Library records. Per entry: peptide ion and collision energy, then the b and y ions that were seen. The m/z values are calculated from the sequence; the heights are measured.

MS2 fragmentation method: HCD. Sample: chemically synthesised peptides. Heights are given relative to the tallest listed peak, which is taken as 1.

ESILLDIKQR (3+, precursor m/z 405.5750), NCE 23
[217.08,0.010] (b2), [272.68,0.180] (y4^2), [303.18,0.020] (y2), [330.20,0.260] (y5^2), [386.74,0.760] (y6^2), [431.27,0.040] (y3), [443.28,1.000] (y7^2), [499.82,0.200] (y8^2), [543.34,0.050] (y9^2), [544.36,0.030] (y4)
[659.38,0.050] (y5), [772.47,0.020] (y6)

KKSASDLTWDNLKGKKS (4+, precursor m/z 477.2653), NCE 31
[106.05,0.090] (y1), [129.10,0.440] (b2^2), [234.14,0.120] (y2), [257.20,0.040] (b2), [309.17,0.150] (b6^2), [344.23,0.020] (b3), [359.20,0.020] (y9^3), [365.71,0.090] (b7^2), [387.75,0.090] (y7^2), [392.88,0.120] (y10^3)
[415.27,0.030] (b4), [416.23,0.030] (b8^2), [419.26,0.100] (y4), [445.26,0.220] (y8^2), [502.30,0.060] (b5), [538.30,0.780] (y9^2), [547.36,0.090] (y5), [588.82,1.000] (y10^2), [617.33,0.340] (b6), [645.36,0.140] (y11^2)
[660.44,0.020] (y6), [702.88,0.050] (y12^2), [730.41,0.100] (b7), [746.39,0.010] (y13^2), [774.48,0.060] (y7), [825.43,0.020] (y15^2), [831.46,0.020] (b8), [889.51,0.120] (y8), [1075.59,0.020] (y9)

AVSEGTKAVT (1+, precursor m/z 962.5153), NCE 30
[171.11,0.040] (b2), [418.27,0.200] (y4), [444.21,0.040] (b5), [519.31,0.070] (y5), [545.26,0.120] (b6), [576.34,0.060] (y6), [673.35,0.370] (b7), [744.39,1.000] (b8), [792.41,0.080] (y8), [843.46,0.670] (b9)

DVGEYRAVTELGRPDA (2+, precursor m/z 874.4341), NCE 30
[215.10,0.030] (b2), [272.12,0.030] (b3), [302.13,0.180] (y3), [401.17,0.030] (b4), [515.26,0.040] (y5), [628.34,0.140] (y6), [674.35,0.350] (y12^2), [720.33,0.040] (b6), [723.87,0.390] (b13^2), [757.38,0.020] (y7)
[767.39,0.030] (y14^2), [772.40,0.090] (b14^2), [791.37,0.020] (b7), [816.92,1.000] (y15^2), [829.91,0.760] (b15^2), [858.43,0.090] (y8), [890.44,0.030] (b8), [957.50,0.050] (y9), [1028.54,0.090] (y10), [1120.53,0.110] (b10)
[1233.61,0.020] (b11), [1290.63,0.020] (b12)

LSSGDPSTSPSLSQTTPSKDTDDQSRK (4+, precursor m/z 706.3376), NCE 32
[147.11,0.040] (y1), [201.12,0.450] (b2), [250.12,0.070] (y6^3), [259.66,0.020] (y4^2), [288.16,0.020] (b3), [303.21,0.010] (y2), [317.17,0.040] (y5^2), [345.18,0.060] (b4), [425.21,0.070] (y7^2), [426.21,0.050] (y11^3)
[459.89,0.010] (y12^3), [460.20,0.420] (b5), [482.72,0.030] (y8^2), [518.30,0.290] (y4), [536.26,0.010] (y14^3), [546.77,0.090] (y9^2), [557.26,0.070] (b6), [565.27,0.060] (y15^3), [590.28,0.090] (y10^2), [602.97,0.030] (y16^3)
[631.98,0.010] (y17^3), [633.33,0.230] (y5), [638.81,1.000] (y11^2), [644.29,0.110] (b7), [664.33,0.550] (y18^3), [689.33,0.450] (y12^2), [693.34,0.120] (y19^3), [739.86,0.500] (y13^2), [745.34,0.130] (b8), [748.36,0.080] (y6)
[756.03,0.020] (y21^3), [788.38,0.550] (y22^3), [803.89,0.180] (y14^2), [832.37,0.210] (b9), [847.40,0.760] (y15^2), [849.41,0.180] (y7), [903.95,0.210] (y16^2), [929.96,0.020] (b19^2), [947.46,0.270] (y17^2), [964.43,0.170] (y8)
[987.47,0.180] (b20^2), [995.99,0.940] (y18^2), [1016.45,0.110] (b11), [1039.50,0.280] (y19^2), [1090.03,0.210] (y20^2), [1092.53,0.040] (y9), [1129.54,0.040] (b12), [1133.54,0.160] (y21^2), [1179.56,0.040] (y10), [1182.07,0.100] (y22^2)
[1216.57,0.010] (b13), [1276.61,0.270] (y11), [1344.63,0.010] (b14), [1377.66,0.050] (y12), [1478.71,0.040] (y13), [1693.80,0.010] (y15)

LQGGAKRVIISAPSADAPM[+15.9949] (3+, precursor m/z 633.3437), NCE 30
[166.05,0.120] (y1), [242.15,0.060] (b2), [263.11,1.000] (y2), [334.14,0.050] (y3), [597.87,0.050] (b12^2), [646.40,0.010] (b13^2), [689.91,0.030] (b14^2), [711.43,0.010] (b7), [725.43,0.030] (b15^2), [782.94,0.270] (b16^2)
[818.46,0.170] (b17^2), [923.58,0.010] (b9), [1036.66,0.020] (b10), [1194.73,0.050] (b12)

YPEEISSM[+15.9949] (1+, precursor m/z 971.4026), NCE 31
[166.05,0.110] (y1), [253.09,0.200] (y2), [261.12,0.220] (b2), [340.12,0.160] (y3), [390.17,0.260] (b3), [519.21,1.000] (b4), [632.29,0.500] (b5), [719.32,0.150] (b6), [808.34,0.120] (y7)

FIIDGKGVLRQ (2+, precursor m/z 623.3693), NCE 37
[147.08,0.080] (y1), [261.16,0.520] (b2), [303.18,0.070] (y2), [350.73,0.030] (y6^2), [374.24,0.020] (b3), [379.24,0.150] (y7^2), [416.26,0.120] (y3), [436.75,0.200] (y8^2), [489.27,0.020] (b4), [493.29,0.220] (y9^2)
[515.33,0.080] (y4), [549.84,0.070] (y10^2), [550.33,0.040] (b10^2), [572.35,0.760] (y5), [700.45,0.130] (y6), [731.41,0.010] (b7), [757.47,1.000] (y7), [830.48,0.020] (b8), [872.49,0.840] (y8), [985.58,0.820] (y9)
[1098.66,0.030] (y10), [1099.66,0.010] (b10)

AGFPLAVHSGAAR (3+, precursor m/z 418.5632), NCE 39
[129.07,0.110] (b2), [175.12,0.440] (y1), [246.16,0.070] (y2), [299.66,0.580] (y6^2), [317.19,0.040] (y3), [349.19,0.110] (y7^2), [374.21,0.340] (y4), [384.71,0.140] (y8^2), [441.25,0.100] (y9^2), [461.25,1.000] (y5)
[489.78,0.040] (y10^2), [598.31,0.970] (y6), [697.37,0.390] (y7), [768.41,0.600] (y8), [881.50,0.220] (y9), [978.55,0.050] (y10)

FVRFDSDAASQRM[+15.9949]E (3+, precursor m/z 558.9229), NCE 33
[148.06,0.120] (y1), [247.14,0.080] (b2), [290.13,0.030] (y4^2), [295.10,0.050] (y2), [333.17,0.060] (b5^2), [333.65,0.180] (y5^2), [369.17,0.060] (y6^2), [376.69,0.040] (b6^2), [403.25,0.080] (b3), [404.68,0.010] (y7^2)
[434.20,0.330] (b7^2), [451.20,0.260] (y3), [469.72,0.130] (b8^2), [505.24,0.020] (b9^2), [548.76,0.020] (b10^2), [550.31,0.030] (b4), [563.23,0.010] (y10^2), [579.26,0.350] (y4), [665.34,0.200] (b5), [666.29,1.000] (y5)
[690.84,0.070] (b12^2), [714.81,0.040] (y12^2), [737.32,0.360] (y6), [752.37,0.100] (b6), [764.35,0.040] (y13^2), [808.36,0.070] (y7), [867.40,0.970] (b7), [938.44,0.480] (b8), [1009.47,0.110] (b9), [1096.51,0.010] (b10)